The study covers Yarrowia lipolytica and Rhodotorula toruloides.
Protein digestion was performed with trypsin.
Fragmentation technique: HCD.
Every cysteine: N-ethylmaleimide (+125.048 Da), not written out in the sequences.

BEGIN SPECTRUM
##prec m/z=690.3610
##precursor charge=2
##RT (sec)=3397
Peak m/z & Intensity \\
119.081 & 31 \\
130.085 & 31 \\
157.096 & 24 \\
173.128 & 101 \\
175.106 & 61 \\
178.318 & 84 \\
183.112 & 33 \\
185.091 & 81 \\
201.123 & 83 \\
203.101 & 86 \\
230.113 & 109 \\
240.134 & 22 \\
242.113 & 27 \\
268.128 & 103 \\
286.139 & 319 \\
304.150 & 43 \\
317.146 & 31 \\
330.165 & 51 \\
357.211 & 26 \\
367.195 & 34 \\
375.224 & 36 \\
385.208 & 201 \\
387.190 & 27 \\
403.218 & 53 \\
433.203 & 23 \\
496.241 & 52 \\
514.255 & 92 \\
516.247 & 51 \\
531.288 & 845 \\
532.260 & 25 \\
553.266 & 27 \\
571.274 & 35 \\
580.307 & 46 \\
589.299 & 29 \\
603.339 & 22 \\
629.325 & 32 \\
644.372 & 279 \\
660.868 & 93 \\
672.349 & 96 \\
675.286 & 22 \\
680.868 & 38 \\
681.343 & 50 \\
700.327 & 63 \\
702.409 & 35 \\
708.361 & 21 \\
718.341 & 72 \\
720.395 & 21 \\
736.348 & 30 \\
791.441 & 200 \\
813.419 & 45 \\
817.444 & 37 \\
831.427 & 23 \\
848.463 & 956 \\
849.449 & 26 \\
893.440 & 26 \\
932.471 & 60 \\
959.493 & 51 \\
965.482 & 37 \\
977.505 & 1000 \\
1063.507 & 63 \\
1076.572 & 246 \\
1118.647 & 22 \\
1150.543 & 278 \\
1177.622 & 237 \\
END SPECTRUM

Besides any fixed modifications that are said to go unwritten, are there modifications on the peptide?
The answer is no.

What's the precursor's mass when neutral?
Using (m/z − 1.00728) × 2, the mass is 1378.707 Da.

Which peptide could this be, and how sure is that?
TTTVEGFIPTTGR (0.99)

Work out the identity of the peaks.
173.13 = TV-CO internal; 175.11 = a2; 183.11 = TV-H2O internal; 185.09 = b2-H2O; 201.12 = TV internal; 203.10 = b2; 286.14 = b3-H2O; 304.15 = b3; 330.17 = TVE internal; 375.22 = a4; 385.21 = b4-H2O; 403.22 = b4; 514.26 = b5-H2O; 531.29 = y5; 532.26 = b5; 571.27 = b6-H2O; 580.31 = y11-H2O++; 644.37 = y6; 718.34 = b7-H2O; 736.35 = b7; 791.44 = y7; 831.43 = b8-H2O; 848.46 = y8; 959.49 = y9-H2O; 977.51 = y9; 1076.57 = y10; 1177.62 = y11

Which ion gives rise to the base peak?
It is y9 at m/z 977.505: the last 9 residues (EGFIPTTGR), charge 1+.

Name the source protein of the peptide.
proline--tRNA ligase (Rt10032_c03g1373, A0A511KBP8, Rhodotorula toruloides), residues 416 to 428 (not unique: other genes encoding it, 2).

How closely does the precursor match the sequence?
-1.3 ppm, based on a calculated m/z of 690.3619.